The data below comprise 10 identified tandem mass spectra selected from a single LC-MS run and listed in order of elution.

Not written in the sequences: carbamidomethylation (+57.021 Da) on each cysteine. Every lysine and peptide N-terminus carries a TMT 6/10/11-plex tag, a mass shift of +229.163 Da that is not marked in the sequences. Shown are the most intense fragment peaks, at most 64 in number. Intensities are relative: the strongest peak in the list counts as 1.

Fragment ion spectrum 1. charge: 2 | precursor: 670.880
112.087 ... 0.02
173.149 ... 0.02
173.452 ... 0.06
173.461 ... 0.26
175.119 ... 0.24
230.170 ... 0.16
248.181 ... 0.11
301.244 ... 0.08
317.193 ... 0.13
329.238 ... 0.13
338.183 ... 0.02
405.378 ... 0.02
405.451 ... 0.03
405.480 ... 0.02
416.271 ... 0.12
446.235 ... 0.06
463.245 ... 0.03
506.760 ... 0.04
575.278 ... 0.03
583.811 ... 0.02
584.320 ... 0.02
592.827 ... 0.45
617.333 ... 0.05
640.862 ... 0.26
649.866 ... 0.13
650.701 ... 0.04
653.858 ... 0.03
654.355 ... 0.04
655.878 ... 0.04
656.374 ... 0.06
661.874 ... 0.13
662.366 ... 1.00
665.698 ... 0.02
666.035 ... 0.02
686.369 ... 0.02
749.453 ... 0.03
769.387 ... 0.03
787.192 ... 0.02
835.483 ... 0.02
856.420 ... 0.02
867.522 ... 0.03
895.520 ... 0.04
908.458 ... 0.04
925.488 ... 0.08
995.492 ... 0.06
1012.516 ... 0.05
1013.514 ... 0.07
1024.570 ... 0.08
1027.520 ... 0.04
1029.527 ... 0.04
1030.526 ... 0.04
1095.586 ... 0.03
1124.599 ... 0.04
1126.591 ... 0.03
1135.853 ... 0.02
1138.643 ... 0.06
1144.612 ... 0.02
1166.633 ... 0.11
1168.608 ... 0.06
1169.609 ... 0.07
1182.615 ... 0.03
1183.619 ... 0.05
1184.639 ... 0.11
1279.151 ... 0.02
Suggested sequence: VSPPREEAAR (confidence 0.99)
Molecular formula: C54[13C]4H98N17[15N]O18; Precursor neutral mass: 1339.745 Da
Assigned peaks: 175.119 [y1], 317.193 [y3], 446.235 [y4], 575.278 [y5], 925.488 [y8], 463.245 [y8^2], 1012.516 [y9], 506.760 [y9^2], 329.238 [b1], 416.271 [b2], 895.520 [b6], 1024.570 [b7], 1166.633 [b9], 908.458 [y8-NH3], 995.492 [y9-NH3], 749.453 [b5-NH3], 301.244 [a1], 867.522 [a6], 1138.643 [a9], 661.874 [parent-H2O^2], 662.366 [parent-NH3^2], 112.087 [imm(R-NH3)], 230.170 [tag ion], 1013.514 [y9 iso1]

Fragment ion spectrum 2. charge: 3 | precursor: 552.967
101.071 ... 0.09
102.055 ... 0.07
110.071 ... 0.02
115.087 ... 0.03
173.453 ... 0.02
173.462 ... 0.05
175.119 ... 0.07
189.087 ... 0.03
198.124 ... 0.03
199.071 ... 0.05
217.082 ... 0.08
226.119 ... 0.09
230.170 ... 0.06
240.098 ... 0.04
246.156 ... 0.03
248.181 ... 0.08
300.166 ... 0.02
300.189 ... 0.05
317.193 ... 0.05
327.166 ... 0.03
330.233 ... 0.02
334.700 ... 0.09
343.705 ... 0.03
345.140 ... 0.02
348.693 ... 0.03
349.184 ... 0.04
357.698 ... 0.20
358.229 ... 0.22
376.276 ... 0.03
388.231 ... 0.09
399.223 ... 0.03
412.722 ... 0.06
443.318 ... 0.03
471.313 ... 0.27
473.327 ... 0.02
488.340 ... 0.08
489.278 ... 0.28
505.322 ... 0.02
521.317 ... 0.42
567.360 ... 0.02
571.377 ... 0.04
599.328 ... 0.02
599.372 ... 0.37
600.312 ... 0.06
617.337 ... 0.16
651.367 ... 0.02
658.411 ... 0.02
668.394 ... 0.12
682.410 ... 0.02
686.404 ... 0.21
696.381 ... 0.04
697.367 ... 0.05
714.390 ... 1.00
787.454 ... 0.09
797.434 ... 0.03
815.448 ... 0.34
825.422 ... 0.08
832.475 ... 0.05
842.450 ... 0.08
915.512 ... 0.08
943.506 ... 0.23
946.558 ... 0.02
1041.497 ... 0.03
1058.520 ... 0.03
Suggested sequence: QLQSEQPQTAAAR (confidence 0.99)
Molecular formula: C66[13C]4H118N21[15N]O24; Protein: V-type proton ATPase subunit H (ATP6V1H, Q9UI12); Location: 470-482; Precursor neutral mass: 1655.879 Da
Assigned peaks: 175.119 [y1], 246.156 [y2], 317.193 [y3], 388.231 [y4], 489.278 [y5], 617.337 [y6], 714.390 [y7], 357.698 [y7^2], 842.450 [y8], 1058.520 [y10], 358.229 [b1], 471.313 [b2], 599.372 [b3], 686.404 [b4], 815.448 [b5], 943.506 [b6], 300.166 [y3-NH3], 599.328 [y6-H2O], 600.312 [y6-NH3], 696.381 [y7-H2O], 697.367 [y7-NH3], 348.693 [y7-H2O^2], 349.184 [y7-NH3^2], 825.422 [y8-NH3], 412.722 [y8-H2O^2], 1041.497 [y10-NH3], 668.394 [b4-H2O], 797.434 [b5-H2O], 330.233 [a1], 443.318 [a2], 571.377 [a3], 658.411 [a4], 787.454 [a5], 915.512 [a6], 189.087 [int SE-CO], 198.124 [int QP-CO], 199.071 [int SE-H2O], 217.082 [int SE], 226.119 [int QP], 327.166 [int PQT], 345.140 [int QSE], 101.071 [imm(Q)], 102.055 [imm(E)], 230.170 [tag ion]

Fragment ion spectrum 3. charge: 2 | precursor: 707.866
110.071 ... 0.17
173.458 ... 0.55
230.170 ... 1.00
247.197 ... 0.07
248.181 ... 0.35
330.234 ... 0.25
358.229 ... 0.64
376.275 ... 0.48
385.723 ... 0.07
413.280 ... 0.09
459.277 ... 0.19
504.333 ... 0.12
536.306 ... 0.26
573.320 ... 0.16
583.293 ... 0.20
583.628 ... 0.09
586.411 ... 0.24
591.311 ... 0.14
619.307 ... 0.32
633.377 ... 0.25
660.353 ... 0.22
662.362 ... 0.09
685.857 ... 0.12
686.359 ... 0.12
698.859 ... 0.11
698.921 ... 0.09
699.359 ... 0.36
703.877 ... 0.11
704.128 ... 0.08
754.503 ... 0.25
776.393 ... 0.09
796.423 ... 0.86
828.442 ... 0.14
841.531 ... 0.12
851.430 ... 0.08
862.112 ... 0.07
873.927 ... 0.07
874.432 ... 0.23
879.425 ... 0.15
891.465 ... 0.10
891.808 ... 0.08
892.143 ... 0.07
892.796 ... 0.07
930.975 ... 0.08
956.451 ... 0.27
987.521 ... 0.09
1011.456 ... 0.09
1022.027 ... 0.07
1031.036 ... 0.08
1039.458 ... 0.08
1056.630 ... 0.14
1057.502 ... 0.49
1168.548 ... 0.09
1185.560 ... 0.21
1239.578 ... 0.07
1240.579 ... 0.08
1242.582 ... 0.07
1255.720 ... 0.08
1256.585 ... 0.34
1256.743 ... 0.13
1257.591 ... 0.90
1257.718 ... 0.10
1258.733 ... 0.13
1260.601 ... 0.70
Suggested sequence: QTCPYCK (confidence 0.99)
Molecular formula: C55[13C]8H101N13[15N]2O17S2; Precursor neutral mass: 1413.717 Da
Assigned peaks: 376.275 [y1], 536.306 [y2], 796.423 [y4], 956.451 [y5], 1057.502 [y6], 358.229 [b1], 459.277 [b2], 619.307 [b3], 879.425 [b5], 1039.458 [b6], 330.234 [a1], 591.311 [a3], 851.430 [a5], 1011.456 [a6], 698.859 [parent-H2O^2], 230.170 [tag ion]
Likely interfering peptide: QSQSPAPIK, charge 2, m/z 707.43; its peaks: 573.320 [b3], 586.411 [y3], 660.353 [b4], 754.503 [y5], 828.442 [b6], 841.531 [y6], 1056.630 [y8]

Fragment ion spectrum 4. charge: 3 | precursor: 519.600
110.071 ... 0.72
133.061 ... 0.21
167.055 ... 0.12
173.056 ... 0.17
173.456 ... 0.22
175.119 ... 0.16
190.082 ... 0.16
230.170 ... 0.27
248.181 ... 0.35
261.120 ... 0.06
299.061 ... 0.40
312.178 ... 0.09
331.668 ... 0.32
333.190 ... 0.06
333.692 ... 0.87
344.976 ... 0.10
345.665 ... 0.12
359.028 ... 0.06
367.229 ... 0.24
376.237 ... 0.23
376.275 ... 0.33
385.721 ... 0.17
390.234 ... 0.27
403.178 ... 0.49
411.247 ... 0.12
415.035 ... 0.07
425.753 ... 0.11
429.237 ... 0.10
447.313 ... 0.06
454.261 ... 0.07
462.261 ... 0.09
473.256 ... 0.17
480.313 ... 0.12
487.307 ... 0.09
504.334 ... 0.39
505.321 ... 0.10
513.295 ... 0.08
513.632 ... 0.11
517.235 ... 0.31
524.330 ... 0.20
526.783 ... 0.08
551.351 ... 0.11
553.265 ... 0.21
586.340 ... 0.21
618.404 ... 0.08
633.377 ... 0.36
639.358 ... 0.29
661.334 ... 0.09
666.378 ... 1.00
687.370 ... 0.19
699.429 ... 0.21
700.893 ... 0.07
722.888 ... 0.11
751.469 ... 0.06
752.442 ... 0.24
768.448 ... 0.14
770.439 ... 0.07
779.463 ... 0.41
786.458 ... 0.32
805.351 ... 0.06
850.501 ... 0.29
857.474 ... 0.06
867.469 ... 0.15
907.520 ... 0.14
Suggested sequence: YCHDLDIVHR (confidence 0.99)
Molecular formula: C65[13C]4H106N19[15N]O19S; Protein: Testis-specific serine/threonine-protein kinase 2 (TSSK2, Q96PF2); Location: 126-135; Precursor neutral mass: 1555.778 Da
Assigned peaks: 175.119 [y1], 312.178 [y2], 411.247 [y3], 524.330 [y4], 639.358 [y5], 752.442 [y6], 867.469 [y7], 553.265 [b2], 345.665 [b3^2], 805.351 [b4], 403.178 [b4^2], 517.235 [b6^2], 110.071 [imm(H)], 230.170 [tag ion]

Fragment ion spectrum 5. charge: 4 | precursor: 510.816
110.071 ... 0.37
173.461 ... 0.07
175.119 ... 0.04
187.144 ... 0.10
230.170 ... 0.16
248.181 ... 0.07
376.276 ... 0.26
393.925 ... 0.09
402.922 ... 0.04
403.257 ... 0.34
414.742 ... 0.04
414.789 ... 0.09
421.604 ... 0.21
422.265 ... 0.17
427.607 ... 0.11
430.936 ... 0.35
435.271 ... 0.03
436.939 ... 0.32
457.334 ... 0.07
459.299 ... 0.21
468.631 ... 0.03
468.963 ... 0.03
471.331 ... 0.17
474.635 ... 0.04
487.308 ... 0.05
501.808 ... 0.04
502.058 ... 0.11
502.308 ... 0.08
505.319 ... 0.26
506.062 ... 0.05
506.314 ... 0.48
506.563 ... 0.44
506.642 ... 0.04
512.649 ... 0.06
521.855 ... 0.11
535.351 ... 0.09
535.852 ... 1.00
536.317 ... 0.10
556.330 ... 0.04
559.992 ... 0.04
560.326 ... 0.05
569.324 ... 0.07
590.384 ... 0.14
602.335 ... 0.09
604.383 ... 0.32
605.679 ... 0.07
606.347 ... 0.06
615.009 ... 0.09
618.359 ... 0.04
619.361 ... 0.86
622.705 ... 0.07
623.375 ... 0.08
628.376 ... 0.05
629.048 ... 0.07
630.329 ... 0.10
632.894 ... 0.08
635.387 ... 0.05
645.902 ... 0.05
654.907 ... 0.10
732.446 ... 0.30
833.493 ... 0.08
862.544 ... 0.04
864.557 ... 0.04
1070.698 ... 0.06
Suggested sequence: LKQIEHTLNEK (confidence 0.99)
Molecular formula: C83[13C]12H161N20[15N]3O25; Precursor neutral mass: 2039.235 Da
Assigned peaks: 376.276 [y1], 505.319 [y2], 619.361 [y3], 732.446 [y4], 833.493 [y5], 414.789 [b3^2], 471.331 [b4^2], 1070.698 [b5], 535.852 [b5^2], 604.383 [b6^2], 403.257 [b6^3], 654.907 [b7^2], 436.939 [b7^3], 474.635 [b8^3], 512.649 [b9^3], 487.308 [y2-H2O], 602.335 [y3-NH3], 645.902 [b7-H2O^2], 506.314 [parent-H2O^4], 506.563 [parent-NH3^4], 110.071 [imm(H)], 230.170 [tag ion]

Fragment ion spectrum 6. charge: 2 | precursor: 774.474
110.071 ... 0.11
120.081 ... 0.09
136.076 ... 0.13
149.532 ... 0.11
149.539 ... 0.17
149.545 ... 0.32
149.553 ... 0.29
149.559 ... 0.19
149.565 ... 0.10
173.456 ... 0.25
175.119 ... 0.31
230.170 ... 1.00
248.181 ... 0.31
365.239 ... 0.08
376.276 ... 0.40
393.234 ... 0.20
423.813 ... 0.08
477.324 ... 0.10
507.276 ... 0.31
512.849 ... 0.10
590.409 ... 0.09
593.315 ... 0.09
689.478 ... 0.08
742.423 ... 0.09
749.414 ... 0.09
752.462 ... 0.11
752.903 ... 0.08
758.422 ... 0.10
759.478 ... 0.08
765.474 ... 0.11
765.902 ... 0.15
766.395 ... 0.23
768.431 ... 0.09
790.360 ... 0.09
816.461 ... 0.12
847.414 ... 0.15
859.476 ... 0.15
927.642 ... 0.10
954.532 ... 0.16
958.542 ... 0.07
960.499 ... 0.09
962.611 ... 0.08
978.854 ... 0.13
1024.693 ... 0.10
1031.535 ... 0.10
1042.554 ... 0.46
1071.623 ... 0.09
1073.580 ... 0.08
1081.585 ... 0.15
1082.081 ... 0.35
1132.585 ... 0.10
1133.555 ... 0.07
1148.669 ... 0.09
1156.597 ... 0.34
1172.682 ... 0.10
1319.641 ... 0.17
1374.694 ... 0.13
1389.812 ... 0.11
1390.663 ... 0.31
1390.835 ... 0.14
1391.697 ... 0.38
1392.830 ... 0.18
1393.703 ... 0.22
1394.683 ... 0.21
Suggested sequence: GLGETATVLTK (confidence 0.90)
Molecular formula: C63[13C]8H124N14[15N]2O21; Protein: DDB1- and CUL4-associated factor 1 (DCAF1, Q9Y4B6); Location: 862-872; Precursor neutral mass: 1546.933 Da
Assigned peaks: 376.276 [y1], 477.324 [y2], 590.409 [y3], 689.478 [y4], 962.611 [y7], 1148.669 [y9], 758.422 [b6], 859.476 [b7], 958.542 [b8], 1071.623 [b9], 1172.682 [b10], 765.474 [parent-H2O^2], 230.170 [tag ion]

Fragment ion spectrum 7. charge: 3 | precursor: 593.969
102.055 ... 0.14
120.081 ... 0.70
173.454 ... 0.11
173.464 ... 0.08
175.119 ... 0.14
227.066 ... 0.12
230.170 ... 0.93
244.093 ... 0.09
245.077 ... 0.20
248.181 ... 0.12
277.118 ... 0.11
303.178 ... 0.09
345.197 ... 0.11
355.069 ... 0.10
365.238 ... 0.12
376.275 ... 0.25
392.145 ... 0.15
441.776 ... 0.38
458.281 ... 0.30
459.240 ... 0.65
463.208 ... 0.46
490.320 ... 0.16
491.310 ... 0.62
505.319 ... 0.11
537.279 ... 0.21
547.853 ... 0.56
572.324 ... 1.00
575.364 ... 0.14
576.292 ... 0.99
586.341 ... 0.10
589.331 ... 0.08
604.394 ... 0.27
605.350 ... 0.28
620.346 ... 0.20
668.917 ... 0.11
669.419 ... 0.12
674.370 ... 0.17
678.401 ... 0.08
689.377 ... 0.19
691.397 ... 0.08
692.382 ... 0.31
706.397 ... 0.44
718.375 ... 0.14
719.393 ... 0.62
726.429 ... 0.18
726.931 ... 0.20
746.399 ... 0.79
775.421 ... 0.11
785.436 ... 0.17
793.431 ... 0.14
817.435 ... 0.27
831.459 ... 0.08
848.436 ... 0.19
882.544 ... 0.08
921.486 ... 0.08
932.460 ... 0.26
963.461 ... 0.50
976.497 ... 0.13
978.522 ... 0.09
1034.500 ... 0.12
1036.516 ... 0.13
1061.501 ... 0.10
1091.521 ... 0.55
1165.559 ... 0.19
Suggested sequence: NDIFEDAGILCQR (confidence 0.99)
Molecular formula: C73[13C]4H123N20[15N]O25S; Protein: Exocyst complex component 5 (EXOC5, O00471); Location: 244-256; Precursor neutral mass: 1778.885 Da
Assigned peaks: 175.119 [y1], 303.178 [y2], 463.208 [y3], 576.292 [y4], 689.377 [y5], 746.399 [y6], 817.435 [y7], 932.460 [y8], 1061.501 [y9], 459.240 [b2], 572.324 [b3], 719.393 [b4], 848.436 [b5], 963.461 [b6], 1034.500 [b7], 1091.521 [b8], 691.397 [a4], 227.066 [int ED-H2O], 244.093 [int DAG], 245.077 [int ED], 277.118 [int FE], 392.145 [int FED], 102.055 [imm(E)], 120.081 [imm(F)], 230.170 [tag ion]

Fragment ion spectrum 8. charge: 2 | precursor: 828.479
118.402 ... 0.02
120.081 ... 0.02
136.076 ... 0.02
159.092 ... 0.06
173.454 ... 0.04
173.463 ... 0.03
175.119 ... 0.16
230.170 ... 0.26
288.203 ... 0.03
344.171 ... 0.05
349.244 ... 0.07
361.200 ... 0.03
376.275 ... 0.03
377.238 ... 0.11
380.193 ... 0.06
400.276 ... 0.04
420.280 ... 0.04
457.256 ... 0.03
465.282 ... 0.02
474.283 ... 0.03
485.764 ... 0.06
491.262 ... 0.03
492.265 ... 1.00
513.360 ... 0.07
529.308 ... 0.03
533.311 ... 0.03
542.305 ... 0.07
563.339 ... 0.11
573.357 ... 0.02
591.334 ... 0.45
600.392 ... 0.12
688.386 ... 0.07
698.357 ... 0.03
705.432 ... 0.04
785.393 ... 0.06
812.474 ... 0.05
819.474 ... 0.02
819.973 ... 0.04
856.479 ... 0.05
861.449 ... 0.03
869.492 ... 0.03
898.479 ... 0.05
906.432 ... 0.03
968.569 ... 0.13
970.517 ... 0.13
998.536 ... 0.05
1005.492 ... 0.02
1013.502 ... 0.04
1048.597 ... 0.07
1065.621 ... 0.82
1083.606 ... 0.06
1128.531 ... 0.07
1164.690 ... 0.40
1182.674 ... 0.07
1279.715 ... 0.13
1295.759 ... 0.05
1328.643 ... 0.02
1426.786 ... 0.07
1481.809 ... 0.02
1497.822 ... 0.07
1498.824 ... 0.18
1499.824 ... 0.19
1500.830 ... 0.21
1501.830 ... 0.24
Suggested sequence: FDVPPANLVLWR (confidence 0.99)
Molecular formula: C77[13C]4H123N18[15N]O18; Protein: Ciliary microtubule inner protein 3 (CIMIP3, X6R8D5); Location: 100-111; Precursor neutral mass: 1654.943 Da
Assigned peaks: 175.119 [y1], 361.200 [y2], 474.283 [y3], 573.357 [y4], 968.569 [y8], 1065.621 [y9], 533.311 [y9^2], 1164.690 [y10], 1279.715 [y11], 377.238 [b1], 492.265 [b2], 591.334 [b3], 688.386 [b4], 856.479 [b6], 970.517 [b7], 1083.606 [b8], 1182.674 [b9], 1295.759 [b10], 344.171 [y2-NH3], 457.256 [y3-NH3], 1048.597 [y9-NH3], 349.244 [a1], 563.339 [a3], 819.474 [parent-H2O^2], 380.193 [int PPAN], 120.081 [imm(F)], 159.092 [imm(W)], 230.170 [tag ion]
Likely interfering peptide: AVISPDGECSIDDLSFYVNR, charge 3, m/z 829.41; its peaks: 400.276 [b2], 513.360 [b3], 600.392 [b4], 698.357 [y5], 785.393 [y6], 812.474 [b6], 869.492 [b7], 898.479 [y7], 998.536 [b8], 1013.502 [y8], 1128.531 [y9], 1328.643 [y11]

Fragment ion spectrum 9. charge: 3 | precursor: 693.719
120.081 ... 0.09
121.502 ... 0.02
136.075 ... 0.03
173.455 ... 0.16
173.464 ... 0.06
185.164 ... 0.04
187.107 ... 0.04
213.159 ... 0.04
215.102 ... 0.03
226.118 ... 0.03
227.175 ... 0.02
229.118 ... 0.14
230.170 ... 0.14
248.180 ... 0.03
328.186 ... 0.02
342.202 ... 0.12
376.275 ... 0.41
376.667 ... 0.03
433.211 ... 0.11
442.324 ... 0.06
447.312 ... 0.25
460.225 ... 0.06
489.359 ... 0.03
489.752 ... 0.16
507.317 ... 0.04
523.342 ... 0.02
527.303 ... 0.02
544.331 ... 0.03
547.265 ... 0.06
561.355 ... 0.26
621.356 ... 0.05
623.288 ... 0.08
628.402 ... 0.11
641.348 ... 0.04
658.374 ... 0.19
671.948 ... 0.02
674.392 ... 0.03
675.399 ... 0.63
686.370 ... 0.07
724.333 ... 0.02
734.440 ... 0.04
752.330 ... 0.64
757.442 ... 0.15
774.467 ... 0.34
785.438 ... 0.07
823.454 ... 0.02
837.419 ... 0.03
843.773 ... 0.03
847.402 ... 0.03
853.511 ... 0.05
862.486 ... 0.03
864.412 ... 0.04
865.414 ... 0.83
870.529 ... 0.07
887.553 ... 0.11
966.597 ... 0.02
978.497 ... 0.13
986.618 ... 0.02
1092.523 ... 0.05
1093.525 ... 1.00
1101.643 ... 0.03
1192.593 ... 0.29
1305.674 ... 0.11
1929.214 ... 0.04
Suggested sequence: DDYELIDVLVNNAK (confidence 0.99)
Molecular formula: C87[13C]8H153N19[15N]2O30; Protein: Superkiller complex protein 3 (SKIC3, Q6PGP7); Location: 1534-1547; Precursor neutral mass: 2078.135 Da
Assigned peaks: 376.275 [y1], 447.312 [y2], 561.355 [y3], 675.399 [y4], 774.467 [y5], 887.553 [y6], 986.618 [y7], 1101.643 [y8], 460.225 [b2], 623.288 [b3], 752.330 [b4], 865.414 [b5], 978.497 [b6], 1093.525 [b7], 1192.593 [b8], 1305.674 [b9], 544.331 [y3-NH3], 658.374 [y4-NH3], 757.442 [y5-NH3], 870.529 [y6-NH3], 847.402 [b5-H2O], 724.333 [a4], 837.419 [a5], 185.164 [int VL-CO], 187.107 [int DV-CO], 213.159 [int VL], 215.102 [int DV], 227.175 [int LI], 229.118 [int ID], 328.186 [int IDV], 342.202 [int LID], 136.075 [imm(Y)], 230.170 [tag ion]

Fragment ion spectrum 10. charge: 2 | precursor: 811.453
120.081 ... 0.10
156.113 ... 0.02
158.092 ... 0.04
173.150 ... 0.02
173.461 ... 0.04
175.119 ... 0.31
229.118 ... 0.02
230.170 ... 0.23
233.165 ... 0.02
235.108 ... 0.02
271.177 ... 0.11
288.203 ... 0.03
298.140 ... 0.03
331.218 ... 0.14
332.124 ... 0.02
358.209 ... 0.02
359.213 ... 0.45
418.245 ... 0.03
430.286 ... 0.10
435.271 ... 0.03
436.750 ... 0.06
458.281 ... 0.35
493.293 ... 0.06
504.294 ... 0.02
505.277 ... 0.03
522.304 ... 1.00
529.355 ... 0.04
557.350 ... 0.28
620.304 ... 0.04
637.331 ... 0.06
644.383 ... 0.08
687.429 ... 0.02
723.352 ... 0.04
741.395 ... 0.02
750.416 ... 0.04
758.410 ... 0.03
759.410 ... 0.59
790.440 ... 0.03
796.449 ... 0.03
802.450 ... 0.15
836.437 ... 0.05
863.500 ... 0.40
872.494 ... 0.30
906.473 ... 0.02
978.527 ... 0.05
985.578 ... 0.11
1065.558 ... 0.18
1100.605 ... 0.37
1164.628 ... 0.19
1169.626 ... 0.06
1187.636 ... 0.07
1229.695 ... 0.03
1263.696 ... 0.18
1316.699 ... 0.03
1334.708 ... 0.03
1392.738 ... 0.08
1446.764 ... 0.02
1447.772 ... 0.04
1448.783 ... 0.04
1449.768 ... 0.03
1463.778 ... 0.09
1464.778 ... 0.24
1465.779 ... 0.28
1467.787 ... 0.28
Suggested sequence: EVVSDLIDSFLR (confidence 0.99)
Molecular formula: C70[13C]4H121N16[15N]O23; Protein: A-kinase anchor protein 3 (AKAP3, O75969); Location: 328-339; Precursor neutral mass: 1620.891 Da
Assigned peaks: 175.119 [y1], 288.203 [y2], 435.271 [y3], 522.304 [y4], 637.331 [y5], 750.416 [y6], 863.500 [y7], 978.527 [y8], 1065.558 [y9], 1164.628 [y10], 1263.696 [y11], 359.213 [b1], 458.281 [b2], 557.350 [b3], 644.383 [b4], 759.410 [b5], 872.494 [b6], 985.578 [b7], 1100.605 [b8], 1187.636 [b9], 1334.708 [b10], 158.092 [y1-NH3], 271.177 [y2-NH3], 418.245 [y3-NH3], 504.294 [y4-H2O], 505.277 [y4-NH3], 620.304 [y5-NH3], 741.395 [b5-H2O], 1169.626 [b9-H2O], 1316.699 [b10-H2O], 331.218 [a1], 430.286 [a2], 529.355 [a3], 802.450 [parent-H2O^2], 229.118 [int DL], 235.108 [int SF], 120.081 [imm(F)], 230.170 [tag ion]

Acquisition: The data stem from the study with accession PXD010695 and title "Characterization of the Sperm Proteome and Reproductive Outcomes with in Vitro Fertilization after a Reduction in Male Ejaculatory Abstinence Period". Sample origin: Homo sapiens. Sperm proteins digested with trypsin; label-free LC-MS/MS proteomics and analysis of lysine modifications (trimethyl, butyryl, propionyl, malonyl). Sample conditions: material: sperm from semen; clinical group: normal. The peptides come from proteins digested with trypsin. MS2 spectra: HCD, acquired on Orbitrap Fusion.